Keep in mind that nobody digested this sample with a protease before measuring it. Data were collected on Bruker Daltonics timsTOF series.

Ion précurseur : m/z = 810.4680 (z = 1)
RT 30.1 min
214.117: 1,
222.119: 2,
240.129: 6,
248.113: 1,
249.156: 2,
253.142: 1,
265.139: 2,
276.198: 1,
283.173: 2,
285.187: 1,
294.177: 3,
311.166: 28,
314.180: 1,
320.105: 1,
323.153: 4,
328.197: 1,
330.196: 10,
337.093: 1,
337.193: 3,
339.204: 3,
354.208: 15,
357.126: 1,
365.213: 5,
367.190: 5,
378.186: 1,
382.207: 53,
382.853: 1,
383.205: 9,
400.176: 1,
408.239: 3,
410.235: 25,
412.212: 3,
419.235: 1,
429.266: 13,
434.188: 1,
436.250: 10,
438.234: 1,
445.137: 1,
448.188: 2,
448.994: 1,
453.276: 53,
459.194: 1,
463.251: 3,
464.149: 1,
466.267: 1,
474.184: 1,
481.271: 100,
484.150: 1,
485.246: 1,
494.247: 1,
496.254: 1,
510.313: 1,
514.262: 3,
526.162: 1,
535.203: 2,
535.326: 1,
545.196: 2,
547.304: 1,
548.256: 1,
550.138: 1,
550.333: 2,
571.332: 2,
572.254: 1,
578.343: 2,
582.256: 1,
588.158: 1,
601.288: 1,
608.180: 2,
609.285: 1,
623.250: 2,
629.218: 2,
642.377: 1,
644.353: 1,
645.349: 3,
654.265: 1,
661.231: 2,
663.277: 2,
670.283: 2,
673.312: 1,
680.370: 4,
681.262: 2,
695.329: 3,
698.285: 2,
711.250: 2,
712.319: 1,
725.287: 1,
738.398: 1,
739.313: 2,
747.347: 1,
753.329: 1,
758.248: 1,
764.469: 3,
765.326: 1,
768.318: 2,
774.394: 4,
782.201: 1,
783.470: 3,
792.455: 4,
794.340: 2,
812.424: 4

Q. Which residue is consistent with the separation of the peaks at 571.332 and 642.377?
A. The gap equals 71.045 and corresponds to alanine (A), which has a residue mass of 71.037.

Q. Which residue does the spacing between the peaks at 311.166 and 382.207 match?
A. Delta = 71.041; match: alanine (A) (residue mass 71.037).

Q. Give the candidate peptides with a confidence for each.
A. APAAAVPTL
Conf.: 99%

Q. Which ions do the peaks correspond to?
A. int(AAA) at 214.117, b3 at 240.129, a4 at 283.173, b4 at 311.166, y3 at 330.196, int(AAVP) at 339.204, a5 at 354.208, b5 at 382.207, b5 iso1 at 383.205, int(PAAAV) at 410.235, y4 at 429.266, a6 at 453.276, b6-H2O at 463.251, b6 at 481.271, a7 at 550.333, y6 at 571.332, b7 at 578.343, y7 at 642.377, precursor-H2O at 792.455

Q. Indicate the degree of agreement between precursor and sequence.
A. From the calculated m/z, 810.4720, an error of -4.9 ppm follows.